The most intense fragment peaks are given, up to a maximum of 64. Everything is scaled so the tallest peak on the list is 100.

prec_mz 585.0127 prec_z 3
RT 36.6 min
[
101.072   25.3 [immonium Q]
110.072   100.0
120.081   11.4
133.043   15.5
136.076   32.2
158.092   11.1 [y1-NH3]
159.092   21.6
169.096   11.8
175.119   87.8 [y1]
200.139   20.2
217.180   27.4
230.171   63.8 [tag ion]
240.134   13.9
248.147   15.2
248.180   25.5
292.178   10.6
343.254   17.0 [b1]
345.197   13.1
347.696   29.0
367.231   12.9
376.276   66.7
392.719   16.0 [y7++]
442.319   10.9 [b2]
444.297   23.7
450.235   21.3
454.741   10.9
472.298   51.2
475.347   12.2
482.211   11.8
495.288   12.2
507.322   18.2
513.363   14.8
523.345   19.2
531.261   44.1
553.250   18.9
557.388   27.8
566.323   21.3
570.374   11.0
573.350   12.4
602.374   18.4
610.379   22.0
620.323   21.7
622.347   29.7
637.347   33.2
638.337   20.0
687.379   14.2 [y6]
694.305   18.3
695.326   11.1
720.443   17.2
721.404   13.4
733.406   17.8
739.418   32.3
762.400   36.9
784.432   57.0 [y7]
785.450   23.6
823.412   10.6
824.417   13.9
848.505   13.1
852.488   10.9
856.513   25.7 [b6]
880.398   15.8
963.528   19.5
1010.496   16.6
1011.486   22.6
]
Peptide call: [+229.1629]-LVQSQALPPSSLQR
Probability correct: 99%
Lower-ranked matches: none
PTMs: a TMT 6/10/11-plex tag on the N-terminus
Molecular formula: C74[13C]4H134N21[15N]O23
Intensity explained: 22%
Stretches of unproven order: Q3-A6, P9-Q13
Another precursor seems to contribute: [+229.1629]-DADYWLR, 2+, precursor 584.30. Ions: b3 531.261, y4 637.347, y6 823.412, b5 880.398

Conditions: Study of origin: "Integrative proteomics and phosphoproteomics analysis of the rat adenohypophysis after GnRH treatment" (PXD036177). The material is from Rattus norvegicus. Sample details: material: adenohypophysis; multiplexed conditions: negative control and GnRH (gonadorelin) treated. Cleavage enzyme: trypsin. Spectra were acquired by HCD fragmentation; the instrument was Q Exactive HF.